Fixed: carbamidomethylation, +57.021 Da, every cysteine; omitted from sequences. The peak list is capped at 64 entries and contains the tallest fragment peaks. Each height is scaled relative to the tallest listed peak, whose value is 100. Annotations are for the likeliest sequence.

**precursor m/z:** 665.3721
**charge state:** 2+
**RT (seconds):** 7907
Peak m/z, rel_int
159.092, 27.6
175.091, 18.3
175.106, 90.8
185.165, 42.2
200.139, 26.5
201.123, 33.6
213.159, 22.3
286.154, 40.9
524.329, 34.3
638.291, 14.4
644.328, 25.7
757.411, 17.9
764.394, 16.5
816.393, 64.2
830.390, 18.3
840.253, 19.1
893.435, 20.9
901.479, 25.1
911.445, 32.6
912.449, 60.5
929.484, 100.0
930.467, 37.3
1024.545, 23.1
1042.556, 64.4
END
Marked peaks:
- 159.092: immonium W
- 175.106: y2
- 185.165: internal LV-CO
- 213.159: internal LV
- 286.154: b2
- 816.393: b7
- 901.479: a8
- 911.445: b8-H2O
- 912.449: b8-NH3
- 929.484: b8
- 1024.545: b9-H2O
- 1042.556: b9
Sequences that fit:
1. VWINTSDIILVG [0.90]
Modifications: none
Theoretical neutral mass: 1328.7340 Da
Precursor mass error: -3.3 ppm
Bond coverage: 5 of 11
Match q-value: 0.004
Observed mass: 1328.730 Da
Stretches of unproven order: V1-W2, I3-D7, V11-G12

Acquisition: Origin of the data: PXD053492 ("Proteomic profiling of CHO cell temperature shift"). Organism: Cricetulus griseus. Recorded for this sample: strain: CHO-K1 (monoclonal antibody producing); material: cells; medium: SFM-II; treatment: temperature shift to 31 °C. Proteins were digested with trypsin. MS2 spectra: HCD, acquired on Orbitrap Eclipse.